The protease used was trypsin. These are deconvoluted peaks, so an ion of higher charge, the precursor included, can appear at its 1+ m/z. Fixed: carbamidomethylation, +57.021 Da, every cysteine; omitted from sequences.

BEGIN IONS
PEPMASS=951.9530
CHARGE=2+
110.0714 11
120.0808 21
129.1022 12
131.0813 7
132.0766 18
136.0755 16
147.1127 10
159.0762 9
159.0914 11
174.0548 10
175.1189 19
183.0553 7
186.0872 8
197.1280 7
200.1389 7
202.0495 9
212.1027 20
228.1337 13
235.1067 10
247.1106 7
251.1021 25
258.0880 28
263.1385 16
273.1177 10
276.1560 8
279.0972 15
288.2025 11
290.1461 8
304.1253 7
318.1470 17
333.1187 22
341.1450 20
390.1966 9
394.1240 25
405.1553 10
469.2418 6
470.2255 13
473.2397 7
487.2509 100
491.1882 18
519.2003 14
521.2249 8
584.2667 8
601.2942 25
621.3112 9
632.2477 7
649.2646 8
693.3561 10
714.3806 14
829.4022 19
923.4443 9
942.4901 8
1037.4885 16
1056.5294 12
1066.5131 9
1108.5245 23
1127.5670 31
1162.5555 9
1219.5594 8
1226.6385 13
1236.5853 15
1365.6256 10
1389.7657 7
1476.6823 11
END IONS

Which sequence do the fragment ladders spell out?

The neutral mass calculated from the precursor m/z 951.9530 and charge 2+ is 1901.891 Da.

y ladder, read from the C-terminal end, beginning with water plus a proton (19.018):
y1 147.1127: +128.0949 = K
y2 276.1560: +129.0433 = E
y3 390.1966: +114.0406 = N
y4 487.2509: +97.0543 = P
y5 601.2942: +114.0433 = N
y6 714.3806: +113.0864 = L/I
y7 829.4022: +115.0216 = D
y8 942.4901: +113.0879 = L/I
y9 1056.5294: +114.0393 = N
y10 1127.5670: +71.0376 = A
y11 1226.6385: +99.0715 = V
Difference between MH+ and the last y ion: 676.26 = a gap, not read here

b ions, from the N-terminus, starting at a proton (1.007):
b2 159.0762: +158.0689 = a gap that fits A + S, or G + T (order open)
b3 273.1177: +114.0415 = N
b? 491.1882: +218.0705 = a gap that fits A + M(+15.99), or M + S (order open)

Across the two ladders, b 491.1882 to the complement of y 1226.6385: 186.08 = W

Combined: {158.0689}N{218.0705}WVANLDLNPNEK. These steps give only the mass of each gap. Any L could be I.

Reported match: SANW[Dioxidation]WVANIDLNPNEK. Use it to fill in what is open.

158.0689 Da is SA, whose residues add up to 158.069.
218.0705 Da is W[Dioxidation], whose residues add up to 218.069.
Peptide mass: 1901.891 Da (calculated).

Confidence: probable
Ions assigned:
* 129.10 = y1-H2O+
* 131.08 = a2+
* 147.11 = y1+
* 159.08 = b2+
* 159.09 = imm W
* 273.12 = b3+
* 276.16 = y2+
* 341.15 = internal-PNE
* 390.20 = y3+
* 469.24 = y4-H2O+
* 470.23 = y4-NH3+
* 487.25 = y4+
* 491.19 = b4+
* 519.20 = internal-NW[Dioxidation]W
* 584.27 = y5-NH3+
* 601.29 = y5+
* 714.38 = y6+
* 829.40 = y7+
* 942.49 = y8+
* 1056.53 = y9+
* 1127.57 = y10+
* 1226.64 = y11+